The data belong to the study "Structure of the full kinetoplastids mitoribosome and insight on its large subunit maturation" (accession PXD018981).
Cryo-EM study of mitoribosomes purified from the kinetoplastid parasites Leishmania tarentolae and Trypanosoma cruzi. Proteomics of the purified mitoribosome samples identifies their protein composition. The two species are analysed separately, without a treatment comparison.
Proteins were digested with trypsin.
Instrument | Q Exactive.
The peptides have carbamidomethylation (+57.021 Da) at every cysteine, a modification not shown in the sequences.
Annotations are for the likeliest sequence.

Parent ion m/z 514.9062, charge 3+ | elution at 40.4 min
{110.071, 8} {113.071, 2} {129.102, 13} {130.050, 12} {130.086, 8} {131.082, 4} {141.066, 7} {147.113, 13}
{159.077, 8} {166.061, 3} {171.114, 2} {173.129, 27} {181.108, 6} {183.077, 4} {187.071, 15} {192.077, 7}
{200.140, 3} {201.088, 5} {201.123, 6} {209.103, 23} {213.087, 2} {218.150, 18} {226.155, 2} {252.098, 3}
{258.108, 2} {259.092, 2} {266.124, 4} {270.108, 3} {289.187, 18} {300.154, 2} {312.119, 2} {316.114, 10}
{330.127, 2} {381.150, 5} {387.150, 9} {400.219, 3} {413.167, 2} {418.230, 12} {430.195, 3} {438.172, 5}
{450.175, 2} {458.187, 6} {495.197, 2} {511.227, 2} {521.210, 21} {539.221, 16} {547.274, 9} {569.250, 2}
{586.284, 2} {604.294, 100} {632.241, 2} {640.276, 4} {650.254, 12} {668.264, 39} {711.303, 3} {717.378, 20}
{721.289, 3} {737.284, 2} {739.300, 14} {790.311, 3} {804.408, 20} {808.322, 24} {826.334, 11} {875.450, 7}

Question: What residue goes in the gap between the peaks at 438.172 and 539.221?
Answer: A difference of 101.049 is observed; it matches threonine (T), residue mass 101.048.

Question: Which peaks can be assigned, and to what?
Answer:
604.294,y_6
668.264,b_7
808.322,b_9-18
209.103,b_2
521.210,b_6-18
804.408,y_8
717.378,y_7
289.187,y_3
218.150,y_2
539.221,b_6
187.071,internal-GE
739.300,b_8
147.113,y_1
129.102,y_1-18
650.254,b_7-18
418.230,y_4
826.334,b_9
316.114,internal-GEE
387.150,internal-GEEA
547.274,y_5
110.071,imm. H
159.077,internal-GT
130.086,y_1-17
141.066,internal-GT-18
875.450,y_9
201.123,y_2-17
181.108,a_2
438.172,b_5
381.150,b_4
201.088,internal-EA
266.124,b_3
183.077,internal-EA-18
131.082,internal-GT-28
721.289,b_8-18
711.303,a_8
200.140,y_2-18
400.219,y_4-18
586.284,y_6-18
330.127,internal-EEA
259.092,internal-EE
171.114,internal-LG
511.227,a_6
312.119,internal-EEA-18
300.154,internal-LGE

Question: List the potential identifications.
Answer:
1. AHGDGTEASLGEEAAK (almost certain, 99%)

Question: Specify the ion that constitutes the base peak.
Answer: Ion y_6 is the peak at m/z 604.294: the last 6 residues (GEEAAK), charge 1+.

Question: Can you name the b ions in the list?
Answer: b2, b3, b4, b5, b6, b7, b8 and b9.